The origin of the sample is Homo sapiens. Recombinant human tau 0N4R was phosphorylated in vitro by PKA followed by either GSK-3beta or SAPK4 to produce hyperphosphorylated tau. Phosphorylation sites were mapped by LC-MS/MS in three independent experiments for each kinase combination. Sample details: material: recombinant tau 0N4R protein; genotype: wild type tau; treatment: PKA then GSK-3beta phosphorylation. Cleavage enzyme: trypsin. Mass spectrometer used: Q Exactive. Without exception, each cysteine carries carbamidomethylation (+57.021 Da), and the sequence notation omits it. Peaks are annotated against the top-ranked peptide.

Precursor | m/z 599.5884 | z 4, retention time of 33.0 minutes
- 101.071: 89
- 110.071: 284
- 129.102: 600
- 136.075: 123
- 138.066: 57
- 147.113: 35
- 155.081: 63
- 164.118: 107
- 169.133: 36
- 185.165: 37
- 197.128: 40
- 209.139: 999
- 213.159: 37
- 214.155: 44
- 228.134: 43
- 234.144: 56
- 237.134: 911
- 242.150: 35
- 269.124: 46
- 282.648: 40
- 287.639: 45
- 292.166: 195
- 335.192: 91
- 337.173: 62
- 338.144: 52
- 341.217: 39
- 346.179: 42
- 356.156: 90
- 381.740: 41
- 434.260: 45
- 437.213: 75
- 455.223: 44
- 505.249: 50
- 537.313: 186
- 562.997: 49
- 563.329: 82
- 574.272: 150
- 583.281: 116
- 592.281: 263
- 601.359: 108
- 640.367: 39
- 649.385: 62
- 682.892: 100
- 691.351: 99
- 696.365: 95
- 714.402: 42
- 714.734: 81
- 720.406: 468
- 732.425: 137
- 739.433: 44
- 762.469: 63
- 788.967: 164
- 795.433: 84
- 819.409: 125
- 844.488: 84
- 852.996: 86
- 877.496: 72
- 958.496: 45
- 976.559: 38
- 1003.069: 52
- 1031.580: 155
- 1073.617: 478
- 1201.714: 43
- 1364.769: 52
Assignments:
| m/z | ion |
|---|---|
| 209.139 | a2 |
| 237.134 | b2 |
| 129.102 | y1-H2O |
| 1073.617 | y10 |
| 720.406 | y21+++ |
| 110.071 | H immonium |
| 592.281 | b7 |
| 292.166 | internal YK |
| 537.313 | y10++ |
| 788.967 | y14++ |
| 574.272 | b7-H2O |
| 732.425 | y13++ |
| 819.409 | b9 |
| 136.075 | Y immonium |
| 601.359 | y11++ |
| 682.892 | y12++ |
| 691.351 | b8 |
| 335.192 | y3 |
| 356.156 | internal PGGGS |
| 101.071 | Q immonium |
| 852.996 | y15++ |
| 844.488 | y15-NH3++ |
| 877.496 | y8 |
| 762.469 | y7 |
| 155.081 | internal PG |
| 649.385 | y6 |
| 337.173 | b8-H2O++ |
| 234.144 | y2 |
| 1364.769 | y12 |
| 1003.069 | y19++ |
| 505.249 | b6 |
| 269.124 | internal PGGG |
| 287.639 | b7-H2O++ |
| 434.260 | y4 |
| 455.223 | internal PGGGSV |
| 214.155 | internal QI-CO |
| 228.134 | internal VQ |
| 1201.714 | y11 |
| 346.179 | b8++ |
| 381.740 | y7++ |
| 197.128 | internal VP |
| 640.367 | internal PVDLSK |
| 341.217 | internal VQI |
| 976.559 | y9 |
| 213.159 | internal IV |
| 185.165 | internal IV-CO |
| 169.133 | internal VP-CO |
| 147.113 | y1 |
| 242.150 | internal QI |
Assignment: HVPGGGSVQIVYKPVDLSKVTSK
Certainty: 99%
PTMs: none
Precursor mass error: -1.1 ppm
Explained intensity: 86%
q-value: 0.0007
Protein's organism: Homo sapiens
Measured neutral mass: 2394.324 Da
Order not fixed by the main ion series: H1-V2, P3-G4, S18-K19